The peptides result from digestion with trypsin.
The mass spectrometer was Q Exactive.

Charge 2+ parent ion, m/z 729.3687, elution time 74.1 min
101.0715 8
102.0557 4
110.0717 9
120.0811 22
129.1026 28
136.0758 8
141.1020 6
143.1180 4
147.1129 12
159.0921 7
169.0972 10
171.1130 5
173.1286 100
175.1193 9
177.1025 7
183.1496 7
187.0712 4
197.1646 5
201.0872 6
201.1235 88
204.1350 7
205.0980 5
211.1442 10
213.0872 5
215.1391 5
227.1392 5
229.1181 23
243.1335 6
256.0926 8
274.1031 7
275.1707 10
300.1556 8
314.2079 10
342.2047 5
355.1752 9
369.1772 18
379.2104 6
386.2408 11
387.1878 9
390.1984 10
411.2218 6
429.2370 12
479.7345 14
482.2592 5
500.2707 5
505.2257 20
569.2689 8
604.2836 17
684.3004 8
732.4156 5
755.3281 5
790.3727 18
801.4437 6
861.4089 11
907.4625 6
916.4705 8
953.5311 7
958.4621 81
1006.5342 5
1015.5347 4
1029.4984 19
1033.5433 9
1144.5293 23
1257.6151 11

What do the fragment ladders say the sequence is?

A precursor at m/z 729.3687 with charge 2+ means a neutral mass of 1456.723 Da.

In the y series, reading runs from the C-terminus and begins at water plus a proton (19.018):
y1 147.1129: +128.0951 = K
y2 204.1350: +57.0221 = G
y3 275.1707: +71.0357 = A
y4 390.1984: +115.0277 = D
y5 505.2257: +115.0273 = D
y7 790.3727: +285.1470 = tentatively E + R, or V + W, order unknown
y8 861.4089: +71.0362 = A
y9 958.4621: +97.0532 = P
y10 1029.4984: +71.0363 = A
y11 1144.5293: +115.0309 = D
y12 1257.6151: +113.0858 = L/I
Going from the last y ion to the whole peptide (MH+): 200.12 = tentatively L/I + S, or T + V, order unknown

b ions in order from the N-terminus, measured from a proton (1.007):
b2 201.1235: +200.1162 = tentatively L/I + S, or T + V, order unknown
b3 314.2079: +113.0844 = L/I
b4 429.2370: +115.0291 = D
b5 500.2707: +71.0337 = A

The steps fix [200.1162 Da]LDAPA[285.1470 Da]DDAGK, where a mass stands for residues that they leave open. Leu and Ile weigh the same, so both are written L.

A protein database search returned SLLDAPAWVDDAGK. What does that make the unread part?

SL accounts for the 200.1162 gap (calc. 200.116).
WV accounts for the 285.1470 gap (calc. 285.148).
Calculated mass 1456.720 Da; observed 1456.723 Da.

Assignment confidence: firm
Marked peaks: y1-H2O+ 129.1026; int. AP-CO 141.1020; y1+ 147.1129; W immonium 159.0921; int. AP 169.0972; a2+ 173.1286; int. DA 187.0712; b2+ 201.1235; y2+ 204.1350; int. LD 229.1181; y3+ 275.1707; int. LDA 300.1556; b3+ 314.2079; int. LLD 342.2047; int. PAW 355.1752; y4+ 390.1984; b4-H2O+ 411.2218; b4+ 429.2370; y9++ 479.7345; b5-H2O+ 482.2592; b5+ 500.2707; y5+ 505.2257; int. PAWVD 569.2689; int. PAWVDD 684.3004; y7+ 790.3727; y8+ 861.4089; y9+ 958.4621; y10+ 1029.4984; y11+ 1144.5293; y12+ 1257.6151